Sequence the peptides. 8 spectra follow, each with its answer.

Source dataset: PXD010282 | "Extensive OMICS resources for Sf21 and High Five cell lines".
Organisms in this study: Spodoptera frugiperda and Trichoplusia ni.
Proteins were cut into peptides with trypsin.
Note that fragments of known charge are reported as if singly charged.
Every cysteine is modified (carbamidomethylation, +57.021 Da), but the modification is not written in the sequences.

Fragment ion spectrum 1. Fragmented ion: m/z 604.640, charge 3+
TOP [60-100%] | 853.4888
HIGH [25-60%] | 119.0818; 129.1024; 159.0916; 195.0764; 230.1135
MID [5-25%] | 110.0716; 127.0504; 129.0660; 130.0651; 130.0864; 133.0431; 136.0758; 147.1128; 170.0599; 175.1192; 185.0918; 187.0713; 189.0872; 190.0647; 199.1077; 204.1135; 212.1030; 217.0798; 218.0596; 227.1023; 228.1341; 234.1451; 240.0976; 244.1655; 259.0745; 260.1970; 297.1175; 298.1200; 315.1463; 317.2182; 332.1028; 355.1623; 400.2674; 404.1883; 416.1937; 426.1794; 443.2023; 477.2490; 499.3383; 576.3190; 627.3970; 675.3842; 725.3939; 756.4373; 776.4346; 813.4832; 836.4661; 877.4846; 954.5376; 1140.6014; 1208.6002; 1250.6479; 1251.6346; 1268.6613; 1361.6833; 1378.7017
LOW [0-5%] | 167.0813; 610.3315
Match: TQWQQGETPEQVRPK (prob. 0.99)
Peak assignments: 853.4888 (y(7)) | 230.1135 (b(2)) | 159.0916 (imm. W) | 129.1024 (y(1)-H2O) | 1140.6014 (y(10)) | 147.1128 (y(1)) | 627.3970 (y(5)) | 315.1463 (internal QW) | 244.1655 (y(2)) | 954.5376 (y(8)) | 1268.6613 (y(11)) | 1378.7017 (y(12)-H2O) | 756.4373 (y(6)) | 130.0864 (y(1)-NH3) | 400.2674 (y(3)) | 1250.6479 (y(11)-H2O) | 187.0713 (internal GE) | 499.3383 (y(4)) | 199.1077 (internal TP) | 212.1030 (b(2)-H2O) | 227.1023 (internal PE) | 836.4661 (y(7)-NH3) | 355.1623 (internal PEQ) | 228.1341 (internal QV) | 1251.6346 (y(11)-NH3) | 443.2023 (internal QWQ) | 416.1937 (b(3)) | 610.3315 (internal PEQVR)

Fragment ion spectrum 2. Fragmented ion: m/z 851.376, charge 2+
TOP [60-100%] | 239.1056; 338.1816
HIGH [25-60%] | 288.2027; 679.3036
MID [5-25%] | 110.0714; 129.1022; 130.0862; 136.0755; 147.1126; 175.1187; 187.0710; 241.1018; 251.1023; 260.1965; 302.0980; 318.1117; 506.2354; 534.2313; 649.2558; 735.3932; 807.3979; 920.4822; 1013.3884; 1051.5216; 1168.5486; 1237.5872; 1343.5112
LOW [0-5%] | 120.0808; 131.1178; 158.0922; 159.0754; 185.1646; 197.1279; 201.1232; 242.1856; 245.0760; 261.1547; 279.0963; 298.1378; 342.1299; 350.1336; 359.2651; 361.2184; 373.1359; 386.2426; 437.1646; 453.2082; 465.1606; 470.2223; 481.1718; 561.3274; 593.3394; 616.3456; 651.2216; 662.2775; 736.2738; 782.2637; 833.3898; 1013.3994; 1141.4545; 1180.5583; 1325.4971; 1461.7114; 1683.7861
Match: ADDYGEMIKPEDYR (prob. 0.99)
Peak assignments: 338.1816 (y(2)) | 679.3036 (y(5)) | 807.3979 (y(6)) | 136.0755 (imm. Y) | 302.0980 (b(3)) | 175.1187 (y(1)) | 1051.5216 (y(8)) | 920.4822 (y(7)) | 1237.5872 (y(10)) | 187.0710 (b(2)) | 318.1117 (internal GEM) | 251.1023 (internal DY-CO) | 651.2216 (b(6)) | 350.1336 (internal YGE) | 1180.5583 (y(9)) | 242.1856 (internal IK) | 465.1606 (b(4)) | 437.1646 (a(4)) | 453.2082 (y(3)) | 279.0963 (internal DY) | 782.2637 (b(7)) | 245.0760 (internal ED) | 158.0922 (y(1)-NH3) | 159.0754 (a(2)) | 662.2775 (y(5)-NH3) | 342.1299 (internal PED) | 470.2223 (internal KPED) | 481.1718 (internal YGEM)

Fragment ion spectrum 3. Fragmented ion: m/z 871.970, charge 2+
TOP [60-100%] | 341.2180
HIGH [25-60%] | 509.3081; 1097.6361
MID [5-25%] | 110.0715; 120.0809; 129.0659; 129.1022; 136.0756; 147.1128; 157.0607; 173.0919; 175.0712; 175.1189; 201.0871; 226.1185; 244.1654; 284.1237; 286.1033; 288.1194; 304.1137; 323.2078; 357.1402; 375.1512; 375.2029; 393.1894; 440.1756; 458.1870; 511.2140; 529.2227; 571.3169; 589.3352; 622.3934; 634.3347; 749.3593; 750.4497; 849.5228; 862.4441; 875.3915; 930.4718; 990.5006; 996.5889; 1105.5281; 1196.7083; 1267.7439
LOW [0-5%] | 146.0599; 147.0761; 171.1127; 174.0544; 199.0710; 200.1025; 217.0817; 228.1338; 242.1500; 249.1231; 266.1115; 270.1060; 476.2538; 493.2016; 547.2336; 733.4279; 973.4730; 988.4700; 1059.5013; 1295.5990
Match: SSEATAVTFVQLPAPPK (prob. 0.99)
Peak assignments: 341.2180 (y(3)) | 509.3081 (y(5)) | 1097.6361 (y(10)) | 286.1033 (b(3)-H2O) | 529.2227 (b(6)-H2O) | 1196.7083 (y(11)) | 996.5889 (y(9)) | 244.1654 (y(2)) | 849.5228 (y(8)) | 622.3934 (y(6)) | 120.0809 (imm. F) | 458.1870 (b(5)-H2O) | 304.1137 (b(3)) | 375.1512 (b(4)) | 157.0607 (b(2)-H2O) | 173.0919 (internal AT) | 1267.7439 (y(12)) | 175.0712 (b(2)) | 201.0871 (internal EA) | 147.1128 (y(1)) | 288.1194 (internal SEA) | 357.1402 (b(4)-H2O) | 323.2078 (y(3)-H2O) | 129.1022 (y(1)-H2O) | 750.4497 (y(7)) | 375.2029 (internal FVQ) | 217.0817 (internal SE) | 249.1231 (internal TF) | 547.2336 (b(6)) | 147.0761 (a(2)) | 242.1500 (internal QL) | 228.1338 (internal VQ) | 270.1060 (internal SEA-H2O) | 171.1127 (internal AV) | 199.0710 (internal SE-H2O) | 476.2538 (internal TFVQ) | 733.4279 (y(7)-NH3)

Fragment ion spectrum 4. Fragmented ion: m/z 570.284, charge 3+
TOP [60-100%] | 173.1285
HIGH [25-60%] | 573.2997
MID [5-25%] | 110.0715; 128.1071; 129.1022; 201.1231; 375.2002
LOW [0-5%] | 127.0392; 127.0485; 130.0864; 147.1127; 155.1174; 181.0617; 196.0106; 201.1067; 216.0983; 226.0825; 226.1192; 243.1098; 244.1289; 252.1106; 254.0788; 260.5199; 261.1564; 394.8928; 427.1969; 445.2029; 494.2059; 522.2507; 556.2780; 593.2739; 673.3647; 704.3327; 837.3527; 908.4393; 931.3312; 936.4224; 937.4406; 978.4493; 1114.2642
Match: TVTNQNQNHVPTNNK (prob. 0.90)
Peak assignments: 173.1285 (a(2)) | 573.2997 (y(5)) | 201.1231 (b(2)) | 129.1022 (y(1)-H2O) | 110.0715 (imm. H) | 375.2002 (y(3)) | 216.0983 (internal TN) | 261.1564 (y(2)) | 556.2780 (y(5)-NH3) | 704.3327 (y(12)(2+)) | 244.1289 (y(2)-NH3) | 147.1127 (y(1)) | 427.1969 (internal PTNN) | 243.1098 (internal NQ) | 252.1106 (internal NH) | 130.0864 (y(1)-NH3)

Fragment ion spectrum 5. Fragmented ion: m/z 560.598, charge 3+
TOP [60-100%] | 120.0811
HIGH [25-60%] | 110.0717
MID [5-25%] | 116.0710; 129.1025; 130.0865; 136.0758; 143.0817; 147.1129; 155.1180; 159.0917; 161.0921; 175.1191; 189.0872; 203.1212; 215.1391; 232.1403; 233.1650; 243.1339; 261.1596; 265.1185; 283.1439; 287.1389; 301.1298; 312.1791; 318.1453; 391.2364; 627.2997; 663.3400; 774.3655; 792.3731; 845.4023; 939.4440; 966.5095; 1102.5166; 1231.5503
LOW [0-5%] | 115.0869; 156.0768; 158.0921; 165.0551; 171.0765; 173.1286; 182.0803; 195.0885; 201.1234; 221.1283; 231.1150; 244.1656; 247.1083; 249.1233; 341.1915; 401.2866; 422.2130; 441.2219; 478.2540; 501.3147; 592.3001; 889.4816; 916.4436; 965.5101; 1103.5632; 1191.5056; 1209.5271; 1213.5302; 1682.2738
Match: STFIEYFEANHGHK (prob. 0.99)
Peak assignments: 120.0811 (imm. F) | 110.0717 (imm. H) | 136.0758 (imm. Y) | 233.1650 (internal FI-CO) | 129.1025 (y(1)-H2O) | 774.3655 (y(7)-H2O) | 939.4440 (y(8)) | 161.0921 (a(2)) | 147.1129 (y(1)) | 663.3400 (y(6)) | 215.1391 (internal IE-CO) | 189.0872 (b(2)) | 792.3731 (y(7)) | 261.1596 (internal FI) | 243.1339 (internal IE) | 318.1453 (b(3)-H2O) | 1102.5166 (y(9)) | 130.0865 (y(1)-NH3) | 1231.5503 (y(10)) | 171.0765 (b(2)-H2O) | 195.0885 (internal HG) | 221.1283 (internal TF-CO) | 231.1150 (y(4)-NH3(2+)) | 478.2540 (y(4)) | 1213.5302 (y(10)-H2O) | 341.1915 (y(3)) | 249.1233 (internal TF) | 592.3001 (y(5))

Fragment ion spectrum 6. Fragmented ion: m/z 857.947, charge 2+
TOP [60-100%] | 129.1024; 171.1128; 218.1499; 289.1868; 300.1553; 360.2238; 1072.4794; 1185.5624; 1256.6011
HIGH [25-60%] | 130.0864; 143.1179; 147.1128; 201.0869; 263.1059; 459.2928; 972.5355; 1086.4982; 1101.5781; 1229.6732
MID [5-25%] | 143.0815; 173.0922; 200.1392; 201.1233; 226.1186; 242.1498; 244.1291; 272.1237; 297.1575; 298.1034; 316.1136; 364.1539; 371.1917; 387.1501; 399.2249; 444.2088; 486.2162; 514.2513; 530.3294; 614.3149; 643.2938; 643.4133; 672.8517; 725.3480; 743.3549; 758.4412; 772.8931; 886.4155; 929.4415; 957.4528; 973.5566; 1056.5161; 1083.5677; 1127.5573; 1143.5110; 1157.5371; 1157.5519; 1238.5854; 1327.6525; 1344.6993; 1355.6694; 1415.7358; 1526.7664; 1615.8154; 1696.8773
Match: VAEADKEDVDLAVAAAK (prob. 0.99)
Peak assignments: 129.1024 (y(1)-H2O) | 171.1128 (b(2)) | 1256.6011 (b(12)) | 1072.4794 (b(10)) | 360.2238 (y(4)) | 218.1499 (y(2)) | 1185.5624 (b(11)) | 289.1868 (y(3)) | 300.1553 (b(3)) | 147.1128 (y(1)) | 1101.5781 (y(11)) | 1229.6732 (y(12)) | 143.1179 (a(2)) | 459.2928 (y(5)) | 130.0864 (y(1)-NH3) | 201.0869 (internal AE) | 972.5355 (y(10)) | 643.4133 (y(7)) | 957.4528 (b(9)) | 758.4412 (y(8)) | 530.3294 (y(6)) | 1344.6993 (y(13)) | 743.3549 (b(7)) | 486.2162 (b(5)) | 1615.8154 (y(16)) | 244.1291 (internal DK) | 1415.7358 (y(14)) | 200.1392 (y(2)-H2O) | 371.1917 (b(4)) | 272.1237 (internal AEA) | 298.1034 (internal EAD-H2O) | 1238.5854 (b(12)-H2O) | 725.3480 (b(7)-H2O) | 1355.6694 (b(13)) | 242.1498 (internal AVA) | 1526.7664 (y(15)-H2O) | 387.1501 (internal AEAD) | 772.8931 (y(15)(2+)) | 316.1136 (internal EAD) | 1083.5677 (y(11)-H2O) | 444.2088 (internal EADK) | 201.1233 (y(2)-NH3) | 614.3149 (b(6)) | 399.2249 (internal VDLA) | 173.0922 (internal AE-CO) | 143.0815 (internal AA) | 672.8517 (y(13)(2+))

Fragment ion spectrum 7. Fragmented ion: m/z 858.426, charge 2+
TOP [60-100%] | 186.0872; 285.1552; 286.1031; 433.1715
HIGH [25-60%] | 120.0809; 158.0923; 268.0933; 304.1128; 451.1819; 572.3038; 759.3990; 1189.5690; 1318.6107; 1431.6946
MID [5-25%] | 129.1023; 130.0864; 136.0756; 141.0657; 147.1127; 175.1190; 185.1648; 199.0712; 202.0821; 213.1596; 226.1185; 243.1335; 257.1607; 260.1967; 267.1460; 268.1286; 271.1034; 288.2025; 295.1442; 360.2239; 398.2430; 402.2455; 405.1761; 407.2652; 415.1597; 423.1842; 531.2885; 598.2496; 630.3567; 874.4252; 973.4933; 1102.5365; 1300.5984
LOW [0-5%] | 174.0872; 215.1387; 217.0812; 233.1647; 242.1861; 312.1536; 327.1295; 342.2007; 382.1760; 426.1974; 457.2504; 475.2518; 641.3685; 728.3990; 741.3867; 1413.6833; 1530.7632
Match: NAVLESEVDEVENLR (prob. 0.99)
Peak assignments: 285.1552 (b(3)) | 186.0872 (b(2)) | 1431.6946 (y(12)) | 1189.5690 (y(10)) | 1318.6107 (y(11)) | 158.0923 (a(2)) | 759.3990 (y(6)) | 874.4252 (y(7)) | 973.4933 (y(8)) | 175.1190 (y(1)) | 1102.5365 (y(9)) | 402.2455 (y(3)) | 268.1286 (b(3)-NH3) | 630.3567 (y(5)) | 257.1607 (a(3)) | 1300.5984 (y(11)-H2O) | 531.2885 (y(4)) | 185.1648 (internal VL-CO) | 267.1460 (b(3)-H2O) | 213.1596 (internal VL) | 243.1335 (internal LE) | 398.2430 (b(4)) | 199.0712 (internal ES-H2O) | 288.2025 (y(2)) | 1530.7632 (y(13)) | 217.0812 (internal ES) | 741.3867 (y(6)-H2O) | 215.1387 (internal LE-CO) | 1413.6833 (y(12)-H2O) | 342.2007 (internal VLE)

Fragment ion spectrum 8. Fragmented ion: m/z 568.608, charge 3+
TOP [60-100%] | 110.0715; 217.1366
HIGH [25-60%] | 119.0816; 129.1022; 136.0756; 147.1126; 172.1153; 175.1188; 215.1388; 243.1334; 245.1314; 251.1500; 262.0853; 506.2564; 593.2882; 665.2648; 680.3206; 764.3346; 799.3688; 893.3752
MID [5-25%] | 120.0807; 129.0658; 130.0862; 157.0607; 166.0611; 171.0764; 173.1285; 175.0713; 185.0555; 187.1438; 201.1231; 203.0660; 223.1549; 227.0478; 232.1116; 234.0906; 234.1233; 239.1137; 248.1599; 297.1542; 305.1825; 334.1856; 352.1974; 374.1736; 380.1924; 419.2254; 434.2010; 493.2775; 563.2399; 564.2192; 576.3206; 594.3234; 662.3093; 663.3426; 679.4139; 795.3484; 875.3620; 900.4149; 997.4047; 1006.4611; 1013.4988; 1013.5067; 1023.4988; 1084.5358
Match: LEIHTISDDSSSNGTK (prob. 0.99)
Peak assignments: 110.0715 (imm. H) | 215.1388 (a(2)) | 129.1022 (y(1)-H2O) | 147.1126 (y(1)) | 593.2882 (y(6)) | 243.1334 (b(2)) | 680.3206 (y(7)) | 506.2564 (y(5)) | 305.1825 (y(3)) | 795.3484 (y(8)) | 594.3234 (b(5)) | 662.3093 (y(7)-H2O) | 130.0862 (y(1)-NH3) | 352.1974 (internal IHT) | 419.2254 (y(4)) | 997.4047 (y(10)) | 334.1856 (internal IHT-H2O) | 380.1924 (internal EIH) | 493.2775 (b(4)) | 248.1599 (y(2))